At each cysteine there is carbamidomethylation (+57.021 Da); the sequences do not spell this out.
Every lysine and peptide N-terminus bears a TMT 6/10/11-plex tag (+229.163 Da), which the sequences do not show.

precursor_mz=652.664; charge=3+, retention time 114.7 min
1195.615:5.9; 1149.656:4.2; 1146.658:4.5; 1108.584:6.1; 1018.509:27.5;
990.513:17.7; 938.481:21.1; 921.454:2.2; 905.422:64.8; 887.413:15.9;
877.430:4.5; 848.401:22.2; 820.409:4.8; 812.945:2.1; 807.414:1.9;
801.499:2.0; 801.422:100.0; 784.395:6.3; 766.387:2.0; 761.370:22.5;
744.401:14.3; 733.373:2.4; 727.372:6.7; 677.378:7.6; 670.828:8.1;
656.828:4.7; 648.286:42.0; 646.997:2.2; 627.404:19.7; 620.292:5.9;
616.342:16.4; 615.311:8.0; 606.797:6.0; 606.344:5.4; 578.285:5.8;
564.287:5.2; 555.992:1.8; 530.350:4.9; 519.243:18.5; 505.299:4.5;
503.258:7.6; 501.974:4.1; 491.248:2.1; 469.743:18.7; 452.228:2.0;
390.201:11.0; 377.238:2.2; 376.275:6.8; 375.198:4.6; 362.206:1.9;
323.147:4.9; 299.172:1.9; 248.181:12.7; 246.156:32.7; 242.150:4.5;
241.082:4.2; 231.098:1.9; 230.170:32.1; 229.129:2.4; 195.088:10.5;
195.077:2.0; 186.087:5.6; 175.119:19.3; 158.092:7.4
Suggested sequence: CEELSGLHGQLQEAR (confidence 0.99)
Mods: only the fixed ones; Calculated mass: 1954.9734 Da; From protein: Ribosome-binding protein 1 (RRBP1, Q9P2E9); Measured neutral mass: 1954.970 Da; Order not fixed by the main ion series: none
Peak labels:
- y1, 175.119
- y2, 246.156
- y3, 375.198
- y4, 503.258
- y5, 616.342
- y6, 744.401
- y7, 801.422
- y8, 938.481
- y8 2+, 469.743
- y10, 1108.584
- y11, 1195.615
- b1, 390.201
- b2, 519.243
- b3, 648.286
- b4, 761.370
- b5, 848.401
- b6, 905.422
- b7, 1018.509
- b8 2+, 578.285
- b9 2+, 606.797
- b10 2+, 670.828
- b11 2+, 727.372
- y1-NH3, 158.092
- y2-NH3, 229.129
- y7-NH3, 784.395
- y8-NH3, 921.454
- b6-H2O, 887.413
- a1, 362.206
- a2, 491.248
- a3, 620.292
- a4, 733.373
- a5, 820.409
- a6, 877.430
- a7, 990.513
- int. GQ, 186.087
- int. HG, 195.088
- int. QL, 242.150
- int. GQL, 299.172
- int. HGQ, 323.147
- cleaved tag, 230.170

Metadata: The sample under study is from Homo sapiens. Conditions of this sample: material: lung tissue; clinical group: never-smoker lung adenocarcinoma without EGFR or ALK alteration; extract: tryptic peptides, high-pH reversed-phase fraction, global proteome; fraction: 16. Proteins were cut into peptides with trypsin. The fragmentation method was HCD, and the measurements were made on Q Exactive.